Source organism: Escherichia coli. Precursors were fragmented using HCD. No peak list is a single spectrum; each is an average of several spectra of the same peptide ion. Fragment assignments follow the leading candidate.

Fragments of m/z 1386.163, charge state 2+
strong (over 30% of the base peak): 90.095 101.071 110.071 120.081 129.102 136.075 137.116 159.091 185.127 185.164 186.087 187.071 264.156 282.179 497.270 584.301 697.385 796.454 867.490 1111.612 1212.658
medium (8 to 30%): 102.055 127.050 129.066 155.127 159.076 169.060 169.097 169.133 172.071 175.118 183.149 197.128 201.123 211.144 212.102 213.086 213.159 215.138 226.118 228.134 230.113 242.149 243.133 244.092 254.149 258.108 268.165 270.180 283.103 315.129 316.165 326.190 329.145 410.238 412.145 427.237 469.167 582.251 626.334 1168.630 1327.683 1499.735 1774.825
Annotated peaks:
185.127  y1
282.179  y2
410.238  y3
497.270  y4
584.301  y5
697.385  y6
796.454  y7
867.490  y8
1111.612  y10
1212.658  y11
1327.683  y12
1499.735  y14
1774.825  y17
213.159  b2
270.180  b3
185.164  a2
159.076  int GE-CO
169.060  int GE-H2O
172.071  int NG
186.087  int GQ
187.071  int GE
201.123  int LS
226.118  int QP
228.134  int AVG
230.113  int QE-CO
244.092  int EN
258.108  int QE
315.129  int GQE
316.165  int PFA
329.145  int QEA
101.071  imm(Q)
102.055  imm(E)
120.081  imm(F)
Putative peptide: VLGENGQEAVGSMGDDTPFAVLSSQPR[+10.0083]
Reliability: 0.99
Other contenders: none
Molecular formula: C110[13C]6H185N29[15N]4O43S
Theoretical neutral mass: 2770.3107 Da
Share of listed intensity explained: 59%
Taxon: Escherichia coli